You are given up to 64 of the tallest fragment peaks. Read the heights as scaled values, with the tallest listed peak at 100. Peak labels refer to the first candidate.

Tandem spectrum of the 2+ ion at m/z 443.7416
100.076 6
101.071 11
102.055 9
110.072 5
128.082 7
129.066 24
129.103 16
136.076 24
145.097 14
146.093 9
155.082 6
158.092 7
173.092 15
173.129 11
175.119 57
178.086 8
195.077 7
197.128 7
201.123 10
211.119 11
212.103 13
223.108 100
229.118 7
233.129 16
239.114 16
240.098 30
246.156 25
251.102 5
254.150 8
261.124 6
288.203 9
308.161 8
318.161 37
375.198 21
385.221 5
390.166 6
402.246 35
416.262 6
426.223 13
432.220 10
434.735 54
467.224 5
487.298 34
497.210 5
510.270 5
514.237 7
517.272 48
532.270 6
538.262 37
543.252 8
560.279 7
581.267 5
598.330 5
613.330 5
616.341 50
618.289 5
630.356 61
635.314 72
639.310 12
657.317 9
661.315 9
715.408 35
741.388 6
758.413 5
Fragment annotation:
y_1 +R 175.119
y_2 +L 288.203
y_3 +N 402.246
y_4 +D 517.272
y_5 +L 630.356
y_6 +Q 758.413
y_1-17 158.092
y_3-17 385.221
y_5-17 613.330
y_6-17 741.388
b_2-18 239.114
b_2-17 240.098
b_4-18 467.224
b_5-18 581.267
a_1 101.071
p-18(2+) 434.735
Best candidate: QQLDNLR (firm)
Molecular formula: C36H63N13O13
Theoretical neutral mass: 885.4668 Da
Error: +2.0 ppm
Cleavages seen: 6 of 6
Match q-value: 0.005
Protein: Alpha-actinin-1-like (LOC116297027, A0A6P8HXB0)
Specificity: one end was not made by the enzyme
Stretches of unproven order: none

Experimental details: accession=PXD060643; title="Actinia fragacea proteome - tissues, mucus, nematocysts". Sample origin: Actinia fragacea. Recorded for this sample: extract: SDT buffer protein extract, trypsin digest. Protein digestion was performed with trypsin. For these measurements the instrument was Q Exactive HF and fragmentation was done by HCD.